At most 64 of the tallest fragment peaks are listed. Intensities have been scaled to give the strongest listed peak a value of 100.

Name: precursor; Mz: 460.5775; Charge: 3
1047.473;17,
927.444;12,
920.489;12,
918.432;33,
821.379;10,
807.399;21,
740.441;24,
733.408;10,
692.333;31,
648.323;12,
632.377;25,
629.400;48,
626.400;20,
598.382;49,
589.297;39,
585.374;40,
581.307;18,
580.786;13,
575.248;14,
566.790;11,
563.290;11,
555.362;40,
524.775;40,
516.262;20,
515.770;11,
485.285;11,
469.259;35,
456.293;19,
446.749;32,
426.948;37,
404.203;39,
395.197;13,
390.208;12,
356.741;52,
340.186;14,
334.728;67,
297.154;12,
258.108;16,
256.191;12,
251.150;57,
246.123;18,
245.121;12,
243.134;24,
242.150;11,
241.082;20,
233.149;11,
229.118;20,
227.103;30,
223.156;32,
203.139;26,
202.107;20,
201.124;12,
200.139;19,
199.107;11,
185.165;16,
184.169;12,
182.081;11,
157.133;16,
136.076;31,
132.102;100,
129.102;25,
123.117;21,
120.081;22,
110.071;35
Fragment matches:
132.102  y1 +L
203.139  y2 +A
251.150  b2 +HL
581.307  b5 +SKD
807.399  b7 +PE
404.203  b7^2+
920.489  b8 +I
524.775  b9^2+ +Q
589.297  b10^2+ +E
563.290  b5-18
395.197  b7-18^2+
515.770  b9-18^2+
516.262  b9-17^2+
580.786  b10-17^2+
223.156  a2
340.186  PEI internal
110.071  imm(H)
First choice: HLSKDPEIQEAL
Confidence: 99%
Alternatives: none in contention
Modifications: none
Elemental formula: C60H98N16O21
Theoretical neutral mass: 1378.7092 Da
Error: +1.0 ppm
Intensity explained: 32%
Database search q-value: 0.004
Protein match: Sterol 26-hydroxylase, mitochondrial (CYP27A1, Q02318)
Protein's organism: Homo sapiens
Order not shown by the fragments: H1-L2, S3-D5, P6-E7
Probable second peptide in the scan: RSIVVANY (2+, m/z 461.26): y1 182.081, b4 456.293, b5 555.362, b6 626.400, b7 740.441

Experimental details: The sample material stems from Homo sapiens. Data were acquired on peptides that had not been treated with a protease. The spectra come from Orbitrap Fusion Lumos, and fragmentation was by HCD.